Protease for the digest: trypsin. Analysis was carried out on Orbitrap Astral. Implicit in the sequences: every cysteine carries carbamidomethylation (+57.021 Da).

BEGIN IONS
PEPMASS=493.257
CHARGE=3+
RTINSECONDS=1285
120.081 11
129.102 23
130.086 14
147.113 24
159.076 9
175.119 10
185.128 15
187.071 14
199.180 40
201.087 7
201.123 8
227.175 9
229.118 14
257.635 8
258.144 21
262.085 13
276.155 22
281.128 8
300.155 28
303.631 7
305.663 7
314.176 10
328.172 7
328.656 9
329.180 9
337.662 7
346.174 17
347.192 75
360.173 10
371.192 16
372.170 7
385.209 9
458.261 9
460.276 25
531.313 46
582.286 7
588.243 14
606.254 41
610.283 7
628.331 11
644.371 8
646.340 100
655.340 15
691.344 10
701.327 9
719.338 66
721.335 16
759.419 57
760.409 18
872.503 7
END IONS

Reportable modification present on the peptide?
Yes. Reportable: oxidation on M1.

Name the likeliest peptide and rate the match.
M(ox)NKSELIDAIAEK
Chance of being right: 99%

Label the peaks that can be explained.
- y1-H2O, 129.102
- y1-NH3, 130.086
- y1, 147.113
- int DA-CO, 159.076
- int AI, 185.128
- int DA, 187.071
- int LI-CO, 199.180
- int AE, 201.087
- int ID-CO, 201.123
- int LI, 227.175
- int ID, 229.118
- y2-H2O, 258.144
- b2, 262.085
- y2, 276.155
- int IDA, 300.155
- b5^2, 303.631
- y3-H2O, 329.180
- y3, 347.192
- b6^2, 360.173
- int DAIA, 371.192
- b3-H2O, 372.170
- int AIAE, 385.209
- int KSEL, 458.261
- y4, 460.276
- y5, 531.313
- b5-H2O, 588.243
- b5, 606.254
- y6-H2O, 628.331
- y6, 646.340
- b6-CH4SO, 655.340
- a6, 691.344
- b6-H2O, 701.327
- b6, 719.338
- y7, 759.419
- y8, 872.503

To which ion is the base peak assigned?
m/z 646.340 is identified as y6, representing the last 6 residues (DAIAEK), charge 1+.